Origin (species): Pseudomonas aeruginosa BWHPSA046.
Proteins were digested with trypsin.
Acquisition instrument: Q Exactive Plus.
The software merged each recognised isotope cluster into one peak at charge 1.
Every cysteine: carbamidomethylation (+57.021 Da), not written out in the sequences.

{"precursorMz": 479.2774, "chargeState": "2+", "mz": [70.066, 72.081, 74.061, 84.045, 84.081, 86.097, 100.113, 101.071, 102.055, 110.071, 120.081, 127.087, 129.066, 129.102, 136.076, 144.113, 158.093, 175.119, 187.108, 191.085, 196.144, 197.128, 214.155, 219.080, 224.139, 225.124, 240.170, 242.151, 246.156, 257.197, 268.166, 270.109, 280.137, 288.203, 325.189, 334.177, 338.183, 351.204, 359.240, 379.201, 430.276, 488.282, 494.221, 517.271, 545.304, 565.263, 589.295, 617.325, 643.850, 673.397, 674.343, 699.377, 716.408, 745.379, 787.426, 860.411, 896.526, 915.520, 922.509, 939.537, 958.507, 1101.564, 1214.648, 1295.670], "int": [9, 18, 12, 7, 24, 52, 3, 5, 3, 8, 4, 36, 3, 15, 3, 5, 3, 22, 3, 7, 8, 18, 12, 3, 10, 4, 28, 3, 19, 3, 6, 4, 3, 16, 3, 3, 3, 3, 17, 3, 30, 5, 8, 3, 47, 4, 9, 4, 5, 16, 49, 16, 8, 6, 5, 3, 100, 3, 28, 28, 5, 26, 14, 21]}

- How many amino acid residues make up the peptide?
  8 residues.

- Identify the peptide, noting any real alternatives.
  QLK[Carbamyl]DAIAR 0.90

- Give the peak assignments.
  175.119 = y1 | 246.156 = y2 | 359.240 = y3 | 430.276 = y4 | 545.304 = y5 | 716.408 = y6 | 242.151 = b2 | 158.093 = y1-NH3 | 699.377 = y6-NH3 | 224.139 = b2-H2O | 225.124 = b2-NH3 | 101.071 = a1 | 214.155 = a2 | 84.045 = Q-NH3 immonium | 86.097 = L/I immonium

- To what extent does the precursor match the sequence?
  The error is -0.1 ppm relative to the theoretical m/z of 479.2774.